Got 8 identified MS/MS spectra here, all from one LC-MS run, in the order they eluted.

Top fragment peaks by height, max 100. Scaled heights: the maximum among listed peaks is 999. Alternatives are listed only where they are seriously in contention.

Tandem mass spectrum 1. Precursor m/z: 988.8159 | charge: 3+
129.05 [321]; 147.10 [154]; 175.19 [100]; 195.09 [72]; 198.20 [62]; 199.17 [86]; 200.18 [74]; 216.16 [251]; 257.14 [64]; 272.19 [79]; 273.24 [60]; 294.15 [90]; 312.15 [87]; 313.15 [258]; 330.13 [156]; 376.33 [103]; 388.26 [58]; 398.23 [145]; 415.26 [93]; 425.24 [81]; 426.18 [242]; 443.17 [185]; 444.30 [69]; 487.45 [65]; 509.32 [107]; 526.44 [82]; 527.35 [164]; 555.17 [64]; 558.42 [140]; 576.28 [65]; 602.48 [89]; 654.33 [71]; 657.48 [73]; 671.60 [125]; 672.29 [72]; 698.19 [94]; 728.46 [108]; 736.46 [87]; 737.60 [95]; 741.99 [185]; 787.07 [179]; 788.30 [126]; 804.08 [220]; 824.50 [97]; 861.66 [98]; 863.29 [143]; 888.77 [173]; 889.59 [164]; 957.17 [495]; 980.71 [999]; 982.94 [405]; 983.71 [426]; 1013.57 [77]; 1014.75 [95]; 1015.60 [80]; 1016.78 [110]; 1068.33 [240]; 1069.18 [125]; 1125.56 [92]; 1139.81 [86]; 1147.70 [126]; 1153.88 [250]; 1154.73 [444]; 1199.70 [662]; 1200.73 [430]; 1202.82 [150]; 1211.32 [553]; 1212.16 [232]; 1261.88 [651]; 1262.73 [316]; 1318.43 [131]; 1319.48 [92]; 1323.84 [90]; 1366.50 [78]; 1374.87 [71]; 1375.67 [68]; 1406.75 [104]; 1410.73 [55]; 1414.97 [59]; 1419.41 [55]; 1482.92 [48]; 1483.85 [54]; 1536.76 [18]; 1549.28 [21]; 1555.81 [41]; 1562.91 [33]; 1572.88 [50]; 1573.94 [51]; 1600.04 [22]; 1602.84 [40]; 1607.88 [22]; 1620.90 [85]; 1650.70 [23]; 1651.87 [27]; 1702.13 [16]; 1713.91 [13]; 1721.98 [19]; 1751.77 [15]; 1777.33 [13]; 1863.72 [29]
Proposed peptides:
  QSNLTNGDCVASSDGTSKPSSSLAVAAQLR: fairly confident
Assignments:
mz,ion
175.19,y1
487.45,y4
558.42,y5
657.48,y6
728.46,y7
1199.70,y12
1414.97,y14
1572.88,y16
787.07,y16²⁺
1016.78,y21²⁺
1068.33,y22²⁺
1125.56,y23²⁺
1211.32,y25²⁺
1261.88,y26²⁺
1318.43,y27²⁺
216.16,b2
330.13,b3
443.17,b4
1154.73,b24²⁺
398.23,y3-H2O
824.50,y8-NH3
1555.81,y16-NH3
198.20,b2-H2O
199.17,b2-NH3
312.15,b3-H2O
313.15,b3-NH3
425.24,b4-H2O
426.18,b4-NH3
527.35,b5-NH3
698.19,b7-NH3
415.26,a4
982.94,precursor-H2O³⁺
444.30,b4 iso1
1200.73,y12 iso1
1573.94,y16 iso1

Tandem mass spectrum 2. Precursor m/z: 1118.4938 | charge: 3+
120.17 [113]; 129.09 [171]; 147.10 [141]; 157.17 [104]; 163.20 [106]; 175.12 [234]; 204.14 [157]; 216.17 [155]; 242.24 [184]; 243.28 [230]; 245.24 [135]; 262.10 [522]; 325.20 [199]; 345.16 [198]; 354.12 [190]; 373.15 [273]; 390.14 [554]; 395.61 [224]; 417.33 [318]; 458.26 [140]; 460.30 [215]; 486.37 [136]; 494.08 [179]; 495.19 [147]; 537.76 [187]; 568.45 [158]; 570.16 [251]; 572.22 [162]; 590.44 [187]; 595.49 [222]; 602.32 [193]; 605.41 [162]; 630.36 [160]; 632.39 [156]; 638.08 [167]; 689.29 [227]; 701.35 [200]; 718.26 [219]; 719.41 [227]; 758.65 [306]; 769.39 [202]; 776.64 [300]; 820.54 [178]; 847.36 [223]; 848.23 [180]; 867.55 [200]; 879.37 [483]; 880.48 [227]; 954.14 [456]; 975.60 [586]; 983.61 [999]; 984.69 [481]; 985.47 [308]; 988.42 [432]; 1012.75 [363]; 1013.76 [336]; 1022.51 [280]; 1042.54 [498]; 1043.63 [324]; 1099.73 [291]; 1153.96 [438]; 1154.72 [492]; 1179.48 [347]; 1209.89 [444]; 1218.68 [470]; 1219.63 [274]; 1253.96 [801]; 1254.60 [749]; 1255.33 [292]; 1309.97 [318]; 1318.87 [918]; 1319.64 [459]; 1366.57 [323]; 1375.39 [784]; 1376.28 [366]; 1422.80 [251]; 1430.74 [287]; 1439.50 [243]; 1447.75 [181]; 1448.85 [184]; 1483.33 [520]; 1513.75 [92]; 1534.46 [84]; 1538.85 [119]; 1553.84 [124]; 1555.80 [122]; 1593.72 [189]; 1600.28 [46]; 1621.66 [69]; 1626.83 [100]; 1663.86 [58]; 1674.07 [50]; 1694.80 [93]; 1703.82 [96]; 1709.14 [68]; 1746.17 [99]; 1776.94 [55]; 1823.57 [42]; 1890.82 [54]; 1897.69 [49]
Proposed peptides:
  FNQSQLEAEENEQITIADNHYCSSGQGQGR: fairly confident
Assignments:
mz,ion
175.12,y1
417.33,y4
602.32,y6
689.29,y7
345.16,y7²⁺
879.37,y9
1042.54,y10
1179.48,y11
590.44,y11²⁺
1153.96,y21²⁺
1218.68,y22²⁺
1253.96,y23²⁺
1318.87,y24²⁺
1375.39,y25²⁺
1439.50,y26²⁺
262.10,b2
390.14,b3
718.26,b6
157.17,y1-H2O
373.15,b3-NH3
701.35,b6-NH3
847.36,b7 or y16²⁺
120.17,Imm-F
880.48,y9 iso1
1043.63,y10 iso1

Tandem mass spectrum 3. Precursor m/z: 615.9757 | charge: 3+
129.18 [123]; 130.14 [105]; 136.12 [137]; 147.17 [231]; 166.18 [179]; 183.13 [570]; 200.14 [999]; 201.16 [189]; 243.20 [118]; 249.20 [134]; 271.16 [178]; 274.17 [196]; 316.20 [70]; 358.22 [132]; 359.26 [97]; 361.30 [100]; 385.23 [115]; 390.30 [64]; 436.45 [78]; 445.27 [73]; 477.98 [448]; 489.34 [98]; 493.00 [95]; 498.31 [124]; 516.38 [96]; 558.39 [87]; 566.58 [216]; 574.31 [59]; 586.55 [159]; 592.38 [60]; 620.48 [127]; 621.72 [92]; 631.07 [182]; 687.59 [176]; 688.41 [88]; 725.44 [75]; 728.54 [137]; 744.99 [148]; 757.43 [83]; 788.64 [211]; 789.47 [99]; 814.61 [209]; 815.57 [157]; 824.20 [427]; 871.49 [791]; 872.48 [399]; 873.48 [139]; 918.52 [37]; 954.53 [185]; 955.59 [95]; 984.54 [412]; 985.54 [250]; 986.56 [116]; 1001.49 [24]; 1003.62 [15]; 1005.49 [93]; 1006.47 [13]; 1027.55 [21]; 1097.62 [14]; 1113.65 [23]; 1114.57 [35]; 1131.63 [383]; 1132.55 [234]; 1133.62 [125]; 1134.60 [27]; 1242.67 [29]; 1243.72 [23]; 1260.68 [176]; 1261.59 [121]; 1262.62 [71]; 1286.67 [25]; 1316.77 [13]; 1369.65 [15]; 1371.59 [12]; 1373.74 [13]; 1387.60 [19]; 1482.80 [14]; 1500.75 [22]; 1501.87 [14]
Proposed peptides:
  NRSSEGPSSPSGKLMSPK: fairly confident
Molecular formula: C75H128N24O28S
Monoisotopic mass: 1844.9051 Da
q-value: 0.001
Assignments:
mz,ion
147.17,y1
166.18,y3²⁺
516.38,y10²⁺
744.99,y15²⁺
788.64,y16²⁺
271.16,b2
136.12,b2²⁺
358.22,b3
574.31,b5
316.20,b6²⁺
728.54,b7
129.18,y1-H2O
558.39,y5-NH3
243.20,a2

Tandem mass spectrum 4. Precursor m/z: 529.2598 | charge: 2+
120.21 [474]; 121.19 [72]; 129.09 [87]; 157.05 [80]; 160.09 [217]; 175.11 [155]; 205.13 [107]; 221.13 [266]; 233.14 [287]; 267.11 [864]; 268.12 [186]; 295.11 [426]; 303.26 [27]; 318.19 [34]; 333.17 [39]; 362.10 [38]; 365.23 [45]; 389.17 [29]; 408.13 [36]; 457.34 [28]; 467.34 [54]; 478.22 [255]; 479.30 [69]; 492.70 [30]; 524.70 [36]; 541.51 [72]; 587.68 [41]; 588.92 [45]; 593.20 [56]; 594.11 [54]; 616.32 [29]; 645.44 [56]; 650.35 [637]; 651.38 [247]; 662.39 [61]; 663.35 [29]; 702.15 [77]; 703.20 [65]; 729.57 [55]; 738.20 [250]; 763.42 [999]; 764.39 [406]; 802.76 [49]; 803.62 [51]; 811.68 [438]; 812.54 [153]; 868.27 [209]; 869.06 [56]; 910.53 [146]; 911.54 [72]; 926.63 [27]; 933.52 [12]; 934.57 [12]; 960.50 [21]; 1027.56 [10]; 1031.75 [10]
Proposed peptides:
  FFLGDLCSR: fairly confident
Assignments:
mz,ion
175.11,y1
365.23,y3
478.22,y4
593.20,y5
650.35,y6
763.42,y7
910.53,y8
295.11,b2
408.13,b3
157.05,y1-H2O
267.11,a2
479.30,y4 iso1
651.38,y6 iso1
764.39,y7 iso1
911.54,y8 iso1

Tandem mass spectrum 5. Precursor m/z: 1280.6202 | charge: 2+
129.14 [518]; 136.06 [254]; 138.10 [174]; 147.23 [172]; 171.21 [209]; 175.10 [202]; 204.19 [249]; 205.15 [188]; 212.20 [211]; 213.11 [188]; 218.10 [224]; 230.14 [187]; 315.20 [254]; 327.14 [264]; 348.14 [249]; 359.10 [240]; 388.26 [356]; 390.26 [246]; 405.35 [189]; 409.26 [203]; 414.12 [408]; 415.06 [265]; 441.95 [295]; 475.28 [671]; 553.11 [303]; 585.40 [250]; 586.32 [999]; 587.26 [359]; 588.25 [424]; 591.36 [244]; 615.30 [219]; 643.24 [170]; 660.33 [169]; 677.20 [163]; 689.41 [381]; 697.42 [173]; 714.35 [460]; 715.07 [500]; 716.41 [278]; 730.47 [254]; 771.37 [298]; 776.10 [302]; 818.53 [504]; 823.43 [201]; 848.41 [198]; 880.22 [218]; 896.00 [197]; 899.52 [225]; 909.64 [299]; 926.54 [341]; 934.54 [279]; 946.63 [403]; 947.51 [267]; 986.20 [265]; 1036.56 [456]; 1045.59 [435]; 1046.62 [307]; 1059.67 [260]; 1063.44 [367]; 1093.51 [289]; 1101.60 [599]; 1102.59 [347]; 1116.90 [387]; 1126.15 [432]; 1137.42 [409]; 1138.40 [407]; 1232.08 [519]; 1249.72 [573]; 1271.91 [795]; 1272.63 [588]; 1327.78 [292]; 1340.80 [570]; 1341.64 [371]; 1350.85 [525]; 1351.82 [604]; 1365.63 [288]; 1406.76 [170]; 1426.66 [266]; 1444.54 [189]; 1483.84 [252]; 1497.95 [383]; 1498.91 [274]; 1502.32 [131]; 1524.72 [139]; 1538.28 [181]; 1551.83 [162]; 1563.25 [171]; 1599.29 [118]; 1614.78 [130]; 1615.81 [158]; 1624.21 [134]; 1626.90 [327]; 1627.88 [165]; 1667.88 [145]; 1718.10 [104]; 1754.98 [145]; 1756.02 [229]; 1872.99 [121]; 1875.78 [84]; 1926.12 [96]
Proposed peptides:
  VGSDMTSQQEFTSCLKETLSGLAK: fairly confident
Assignments:
mz,ion
147.23,y1
218.10,y2
388.26,y4
475.28,y5
588.25,y6
689.41,y7
818.53,y8
946.63,y9
1059.67,y10
1249.72,y12
1350.85,y13
1497.95,y14
1626.90,y15
1754.98,y16
1101.60,y20²⁺
359.10,b4
591.36,b6
934.54,b9
1063.44,b10
1614.78,b15
660.33,b7-H2O
1045.59,b10-H2O
129.14,a2
1271.91,precursor-H2O²⁺
947.51,y9 iso1
1046.62,b10-H2O iso1
1498.91,y14 iso1
1615.81,b15 iso1
1627.88,y15 iso1

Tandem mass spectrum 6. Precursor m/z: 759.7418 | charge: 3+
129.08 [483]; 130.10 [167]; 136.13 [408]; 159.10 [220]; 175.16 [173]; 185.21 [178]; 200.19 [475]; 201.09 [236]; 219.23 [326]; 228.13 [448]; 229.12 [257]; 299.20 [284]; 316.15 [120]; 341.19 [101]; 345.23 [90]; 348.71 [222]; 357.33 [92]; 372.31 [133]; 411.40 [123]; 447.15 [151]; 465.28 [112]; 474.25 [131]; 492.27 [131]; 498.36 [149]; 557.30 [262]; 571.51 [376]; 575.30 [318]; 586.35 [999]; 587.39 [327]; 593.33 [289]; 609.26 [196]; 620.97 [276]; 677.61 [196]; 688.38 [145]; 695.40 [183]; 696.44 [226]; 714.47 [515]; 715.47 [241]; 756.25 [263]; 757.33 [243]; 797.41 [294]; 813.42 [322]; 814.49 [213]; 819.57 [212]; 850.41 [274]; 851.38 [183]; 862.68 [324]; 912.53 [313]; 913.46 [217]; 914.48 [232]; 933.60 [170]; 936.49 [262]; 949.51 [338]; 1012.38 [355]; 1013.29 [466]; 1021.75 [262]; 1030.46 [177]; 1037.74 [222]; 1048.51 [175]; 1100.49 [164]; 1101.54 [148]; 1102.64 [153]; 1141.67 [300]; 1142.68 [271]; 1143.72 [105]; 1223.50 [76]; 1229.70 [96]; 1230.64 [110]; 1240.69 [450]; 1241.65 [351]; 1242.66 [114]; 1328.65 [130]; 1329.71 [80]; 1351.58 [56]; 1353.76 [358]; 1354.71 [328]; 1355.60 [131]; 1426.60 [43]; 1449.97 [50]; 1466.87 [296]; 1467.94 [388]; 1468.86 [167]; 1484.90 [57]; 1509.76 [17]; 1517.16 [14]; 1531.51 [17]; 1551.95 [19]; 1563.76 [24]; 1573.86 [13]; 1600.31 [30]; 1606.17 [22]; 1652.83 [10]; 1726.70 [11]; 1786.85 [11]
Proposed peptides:
  NLAFHTLSQEVLLKEFSTIS: confident
Molecular formula: C104H165N25O32
Monoisotopic mass: 2276.2052 Da
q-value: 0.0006
Assignments:
mz,ion
219.23,y2
1037.74,y9
228.13,b2
299.20,b3
1141.67,b10
571.51,b10²⁺
1240.69,b11
620.97,b11²⁺
1353.76,b12
677.61,b12²⁺
1466.87,b13
862.68,b15²⁺
936.49,b16²⁺
1030.46,b18²⁺
688.38,y12-H2O²⁺
1223.50,b11-NH3
200.19,a2
797.41,b7 or y14²⁺
1142.68,b10 iso1
1241.65,b11 iso1
1354.71,b12 iso1

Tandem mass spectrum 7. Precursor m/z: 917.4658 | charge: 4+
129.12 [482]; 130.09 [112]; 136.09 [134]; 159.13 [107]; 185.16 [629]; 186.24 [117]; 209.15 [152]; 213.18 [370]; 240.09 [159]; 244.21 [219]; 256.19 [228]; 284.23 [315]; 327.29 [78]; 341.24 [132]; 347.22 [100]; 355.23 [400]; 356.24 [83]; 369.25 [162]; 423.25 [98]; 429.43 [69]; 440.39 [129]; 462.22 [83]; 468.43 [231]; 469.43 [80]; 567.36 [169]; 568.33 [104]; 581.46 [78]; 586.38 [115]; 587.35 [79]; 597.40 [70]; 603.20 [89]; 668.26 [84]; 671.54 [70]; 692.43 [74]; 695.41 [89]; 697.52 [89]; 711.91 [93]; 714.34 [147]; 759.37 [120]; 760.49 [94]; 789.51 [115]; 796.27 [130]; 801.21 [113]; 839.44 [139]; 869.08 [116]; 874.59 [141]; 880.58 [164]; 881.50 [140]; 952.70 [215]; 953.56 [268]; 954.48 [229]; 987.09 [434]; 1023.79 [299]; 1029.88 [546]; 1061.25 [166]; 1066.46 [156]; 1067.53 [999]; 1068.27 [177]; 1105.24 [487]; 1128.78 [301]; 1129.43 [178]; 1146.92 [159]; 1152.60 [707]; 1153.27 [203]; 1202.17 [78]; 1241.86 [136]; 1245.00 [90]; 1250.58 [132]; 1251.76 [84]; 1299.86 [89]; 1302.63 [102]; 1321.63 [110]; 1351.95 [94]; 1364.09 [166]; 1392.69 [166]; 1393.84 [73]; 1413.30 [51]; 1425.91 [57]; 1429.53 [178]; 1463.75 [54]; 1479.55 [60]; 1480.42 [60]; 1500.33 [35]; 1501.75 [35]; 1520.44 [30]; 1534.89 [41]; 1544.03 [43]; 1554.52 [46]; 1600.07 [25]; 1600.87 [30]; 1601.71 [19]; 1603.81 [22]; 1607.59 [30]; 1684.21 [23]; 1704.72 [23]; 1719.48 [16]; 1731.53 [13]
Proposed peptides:
  VIAALLQTMEDQGNQRVQAHAAAALINFTEDCPK: fairly confident
Assignments:
mz,ion
244.21,y2
347.22,y3
462.22,y4
839.44,y7
1066.46,y9
1250.58,y11
1321.63,y12
1392.69,y13
1463.75,y14
1600.87,y15
1241.86,y23²⁺
1364.09,y25²⁺
1429.53,y26²⁺
987.09,y27³⁺
1544.03,y28²⁺
1029.88,y28³⁺
1067.53,y29³⁺
1105.24,y30³⁺
1128.78,y31³⁺
1152.60,y32³⁺
213.18,b2
284.23,b3
355.23,b4
468.43,b5
581.46,b6
759.37,b21³⁺
1245.00,b24²⁺
129.12,y1-H2O
1534.89,y28-H2O²⁺
185.16,a2
256.19,a3
327.29,a4
440.39,a5
953.56,y8 or y26³⁺
356.24,b4 iso1
469.43,b5 iso1
1251.76,y11 iso1
1393.84,y13 iso1
1601.71,y15 iso1

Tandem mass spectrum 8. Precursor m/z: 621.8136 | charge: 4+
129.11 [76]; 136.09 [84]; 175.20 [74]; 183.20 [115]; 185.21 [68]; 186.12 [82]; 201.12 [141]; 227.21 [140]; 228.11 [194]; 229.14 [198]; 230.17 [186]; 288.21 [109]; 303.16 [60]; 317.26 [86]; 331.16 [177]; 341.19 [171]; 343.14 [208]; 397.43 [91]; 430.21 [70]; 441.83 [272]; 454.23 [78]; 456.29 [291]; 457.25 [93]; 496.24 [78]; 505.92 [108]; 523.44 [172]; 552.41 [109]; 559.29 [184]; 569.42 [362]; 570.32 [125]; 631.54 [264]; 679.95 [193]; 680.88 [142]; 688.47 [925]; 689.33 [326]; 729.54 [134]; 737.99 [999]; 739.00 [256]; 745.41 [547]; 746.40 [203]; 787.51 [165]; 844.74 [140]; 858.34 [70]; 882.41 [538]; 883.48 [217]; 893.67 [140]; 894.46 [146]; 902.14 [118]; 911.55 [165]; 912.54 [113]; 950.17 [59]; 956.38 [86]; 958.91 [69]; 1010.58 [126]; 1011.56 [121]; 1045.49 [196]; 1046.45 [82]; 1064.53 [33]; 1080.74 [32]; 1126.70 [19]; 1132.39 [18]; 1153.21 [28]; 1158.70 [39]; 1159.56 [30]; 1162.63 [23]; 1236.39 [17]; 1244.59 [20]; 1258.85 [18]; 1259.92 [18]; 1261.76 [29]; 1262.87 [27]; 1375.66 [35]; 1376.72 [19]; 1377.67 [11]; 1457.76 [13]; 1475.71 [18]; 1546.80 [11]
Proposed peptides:
  LDINLLDNVVNCLYHGEGAQQR: fairly confident
Assignments:
mz,ion
175.20,y1
303.16,y2
559.29,y5
745.41,y7
882.41,y8
441.83,y8²⁺
1045.49,y9
523.44,y9²⁺
1158.70,y10
1261.76,y11
631.54,y11²⁺
1375.66,y12
737.99,y13²⁺
787.51,y14²⁺
844.74,y15²⁺
902.14,y16²⁺
958.91,y17²⁺
229.14,b2
456.29,b4
569.42,b5
911.55,b8
1010.58,b9
505.92,b9²⁺
1244.59,y11-NH3
552.41,b5-NH3
894.46,b8-NH3
201.12,a2
688.47,y6 or y12²⁺
136.09,Imm-Y
457.25,b4 iso1
570.32,b5 iso1
746.40,y7 iso1
883.48,y8 iso1
912.54,b8 iso1
1046.45,y9 iso1
1159.56,y10 iso1
1262.87,y11 iso1
1376.72,y12 iso1

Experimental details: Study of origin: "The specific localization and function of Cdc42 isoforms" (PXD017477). The sample was taken from Homo sapiens. The sample: strain: HEK; material: cell lysate; extract: GFP-Trap immunoprecipitation, on-bead trypsin/LysC digest; time: 2 days after transfection. Enzymatic digestion was performed using trypsin. The mass spectrometer used was Orbitrap Fusion, with HCD as the fragmentation method. Fragment tolerance: 0.5 m/z.